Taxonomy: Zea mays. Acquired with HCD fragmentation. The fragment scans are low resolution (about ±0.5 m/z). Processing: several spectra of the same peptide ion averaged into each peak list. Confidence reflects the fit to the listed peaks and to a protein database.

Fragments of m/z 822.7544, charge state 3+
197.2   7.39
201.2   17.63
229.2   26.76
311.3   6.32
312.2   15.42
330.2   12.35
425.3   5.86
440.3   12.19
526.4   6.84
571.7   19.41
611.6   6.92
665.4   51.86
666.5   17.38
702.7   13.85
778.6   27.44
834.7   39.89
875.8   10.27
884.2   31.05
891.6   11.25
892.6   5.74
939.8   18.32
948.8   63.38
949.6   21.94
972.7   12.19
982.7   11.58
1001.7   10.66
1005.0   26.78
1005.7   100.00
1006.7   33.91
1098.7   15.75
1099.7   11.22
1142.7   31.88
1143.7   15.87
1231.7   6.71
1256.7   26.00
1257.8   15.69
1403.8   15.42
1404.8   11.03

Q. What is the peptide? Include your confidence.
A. LDTQLEVTYFNHGGILPYMVR - 0.99

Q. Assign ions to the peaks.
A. 1005.7 (y9); 948.8 (y16(2+) or y8); 665.4 (y5); 834.7 (y14(2+)); 1006.7 (y9+i); 1142.7 (y10); 884.2 (y15(2+)); 778.6 (y6); 1005.0 (y17(2+)); 229.2 (b2); 1256.7 (y11); 571.7 (y10(2+)); 939.8 (y16-H2O(2+)); 201.2 (a2); 666.5 (y5+i); 1143.7 (y10+i); 1257.8 (y11+i); 312.2 (b3-H2O); 1403.8 (y12); 702.7 (y12(2+)); 330.2 (b3); 440.3 (b4-H2O); 891.6 (y7); 1404.8 (y12+i)

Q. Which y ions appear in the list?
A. y5, y6, y7, y9, y10, y11, y12, y14, y15 and y17.

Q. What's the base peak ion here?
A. m/z 1005.7 represents y9, namely the last 9 residues (GGILPYMVR), charge 1+.

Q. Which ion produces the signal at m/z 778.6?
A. That peak, m/z 778.6, is y6: the last 6 residues (LPYMVR), charge 1+.

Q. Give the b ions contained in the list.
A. b2 and b3.